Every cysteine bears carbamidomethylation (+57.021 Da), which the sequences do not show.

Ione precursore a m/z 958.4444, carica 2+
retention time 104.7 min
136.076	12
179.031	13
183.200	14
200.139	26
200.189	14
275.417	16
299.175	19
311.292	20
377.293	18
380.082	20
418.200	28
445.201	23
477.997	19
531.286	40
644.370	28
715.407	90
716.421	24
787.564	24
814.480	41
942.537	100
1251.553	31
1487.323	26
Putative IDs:
#1 (-17.03)-QNDTGSCEVQVALLNER, 90%
Chemical formula: C77H126N24O31S
Calculated mass: 1914.8742 Da
Explained intensity: 51%
Cleavages seen: 6 of 16
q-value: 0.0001
Source protein: Small ribosomal subunit protein uS15 (rpsO, A0AAD1DFC1)
Protein positions: 19-35
Taxon: Helicobacter pylori
Precursor neutral mass: 1914.874 Da
Fragment matches: 418.200: y3, 531.286: y4, 644.370: y5, 715.407: y6, 814.480: y7, 942.537: y8

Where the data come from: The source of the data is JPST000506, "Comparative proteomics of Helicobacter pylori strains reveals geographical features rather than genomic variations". The peptides result from digestion with trypsin.